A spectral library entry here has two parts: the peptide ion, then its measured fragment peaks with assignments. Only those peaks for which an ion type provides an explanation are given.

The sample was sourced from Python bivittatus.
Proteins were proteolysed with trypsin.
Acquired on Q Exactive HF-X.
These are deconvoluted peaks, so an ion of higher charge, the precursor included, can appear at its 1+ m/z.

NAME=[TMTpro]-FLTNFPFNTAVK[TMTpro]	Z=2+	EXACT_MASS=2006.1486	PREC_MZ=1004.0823
Peak	m/z	intensity %	assignment
1	120.081	26	immonium F
2	305.214	61	intact tag
3	424.289	15	a1+
4	451.320	100	y1+
5	452.283	48	b1+
6	550.389	32	y2+
7	565.366	34	b2+
8	621.425	17	y3+
9	666.415	21	b3+
10	722.473	12	y4+
11	780.457	47	b4+
12	836.515	13	y5+
13	899.534	12	a5+
14	927.526	63	b5+
15	1080.639	62	y7+
16	1154.615	5	b7-NH3+
17	1227.702	15	y8+
18	1442.788	8	y10+
19	2007.159	70	parent+
Certainty: 99%

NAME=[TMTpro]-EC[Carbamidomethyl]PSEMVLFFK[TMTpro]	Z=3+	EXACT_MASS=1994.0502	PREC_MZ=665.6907
Peak	m/z	intensity %	assignment
1	120.081	23	immonium F
2	157.097	1	PS-CO internal
3	167.082	6	PS-H2O internal
4	185.092	1	PS internal
5	185.165	2	VL-CO internal
6	203.121	3	MV-CO internal
7	213.160	2	VL internal
8	231.116	2	MV internal
9	233.165	6	LF-CO internal
10	261.091	1	EM internal
11	261.160	3	LF internal
12	296.124	6	PSE-H2O internal
13	305.214	7	intact tag
14	314.135	4	PSE internal
15	434.257	14	b1+
16	451.320	51	y1+
17	566.293	3	a2+
18	576.279	1	b2-H2O+
19	594.287	55	b2+
20	598.389	66	y2+
21	691.340	11	b3+
22	727.444	1	y3-H2O+
23	745.457	46	y3+
24	750.377	4	a4+
25	760.361	38	b4-H2O+
26	778.372	14	b4+
27	858.541	20	y4+
28	879.420	4	a5+
29	889.404	47	b5-H2O+
30	907.415	100	b5+
31	957.606	1	y5+
32	958.612	1	y5+ 13C
33	1010.460	5	a6+
34	1020.447	3	b6-H2O+
35	1038.455	58	b6+
36	1109.530	2	a7+
37	1137.524	21	b7+
38	1250.609	3	b8+
Certainty: 99%

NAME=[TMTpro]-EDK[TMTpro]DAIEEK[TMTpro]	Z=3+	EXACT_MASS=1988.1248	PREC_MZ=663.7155
Peak	m/z	intensity %	assignment
1	305.214	10	intact tag
2	406.263	1	a1+
3	434.257	7	b1+
4	451.320	15	y1+
5	549.284	13	b2+
6	562.353	1	y2-H2O+
7	580.363	13	y2+
8	691.394	3	y3-H2O+
9	709.405	14	y3+
10	778.445	3	y8++
11	822.492	6	y4+
12	893.527	17	y5+
13	981.587	3	b3+
14	990.540	2	y6-H2O+
15	1008.560	3	y6+
16	1096.613	35	b4+
17	1167.650	11	b5+
18	1252.739	4	a6+
19	1280.732	13	b6+
20	1409.776	10	b7+
21	1440.856	9	y7+
22	1538.817	8	b8+
23	1989.131	100	parent+
Certainty: 99%

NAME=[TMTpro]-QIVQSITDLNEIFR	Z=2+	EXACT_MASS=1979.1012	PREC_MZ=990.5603
Peak	m/z	intensity %	assignment
1	112.087	3	immonium R-NH3
2	120.081	20	immonium F
3	158.093	5	y1-NH3+
4	175.119	23	y1+
5	305.161	9	y2-NH3+
6	305.215	24	intact tag
7	322.188	7	y2+
8	405.278	11	a1+
9	433.272	89	b1+
10	518.363	11	a2+
11	546.360	51	b2+
12	564.313	5	y4+
13	617.430	6	a3+
14	645.426	36	b3+
15	661.331	4	y5-NH3+
16	678.354	5	y5+
17	773.484	22	b4+
18	791.441	100	y6+
19	842.504	6	b5-H2O+
20	860.517	14	b5+
21	906.468	4	y7+
22	973.602	4	b6+
23	974.604	4	b6+ 13C
24	1007.513	17	y8+
25	1074.648	6	b7+
26	1120.599	9	y9+
27	1189.676	27	b8+
28	1207.632	35	y10+
29	1318.672	19	y11-NH3+
30	1335.692	35	y11+
31	1434.759	55	y12+
32	1545.848	11	b11+
Certainty: 99%